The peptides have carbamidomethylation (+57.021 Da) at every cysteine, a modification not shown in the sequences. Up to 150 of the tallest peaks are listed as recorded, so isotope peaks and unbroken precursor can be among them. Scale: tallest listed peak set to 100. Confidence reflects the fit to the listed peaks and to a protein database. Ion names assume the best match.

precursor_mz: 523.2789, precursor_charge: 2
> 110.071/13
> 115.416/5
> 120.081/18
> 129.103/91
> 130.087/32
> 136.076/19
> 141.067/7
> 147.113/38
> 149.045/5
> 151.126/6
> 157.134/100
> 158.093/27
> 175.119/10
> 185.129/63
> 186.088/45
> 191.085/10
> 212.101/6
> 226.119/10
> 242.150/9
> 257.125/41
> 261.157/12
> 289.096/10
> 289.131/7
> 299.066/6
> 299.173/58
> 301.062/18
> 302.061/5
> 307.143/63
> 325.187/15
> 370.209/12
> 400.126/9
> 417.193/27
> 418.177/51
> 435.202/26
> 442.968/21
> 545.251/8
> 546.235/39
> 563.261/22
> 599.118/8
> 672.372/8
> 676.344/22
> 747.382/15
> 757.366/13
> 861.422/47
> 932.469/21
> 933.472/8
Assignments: y1 147.113 | y2 307.143 | y3 435.202 | y4 563.261 | y5 676.344 | y6 747.382 | y7 861.422 | y8 932.469 | b2 185.129 | b3 299.173 | b4 370.209 | y1-H2O 129.103 | y1-NH3 130.087 | y2-H2O 289.131 | y3-H2O 417.193 | y3-NH3 418.177 | y4-H2O 545.251 | y4-NH3 546.235 | a2 157.134 | int AN-CO 158.093 | int AN 186.088 | int LQ 242.150 | int QQ 257.125 | int QC 289.096 | y8 M+1 933.472
Match: IANALQQCK
Chance of being right: 0.99
Formula: C43H76N14O14S; Calculated mass: 1044.5386 Da; Intensity explained: 80%; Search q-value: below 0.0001; Protein: Lipoprotein (FUT82_07175, A0A0B7GTN9); Residues: 156-164; Order taken from the database: none

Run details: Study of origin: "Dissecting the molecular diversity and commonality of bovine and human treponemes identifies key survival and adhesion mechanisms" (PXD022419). Sample details: material: cell pellet. Peptides were generated by digestion with trypsin. Run on Q Exactive.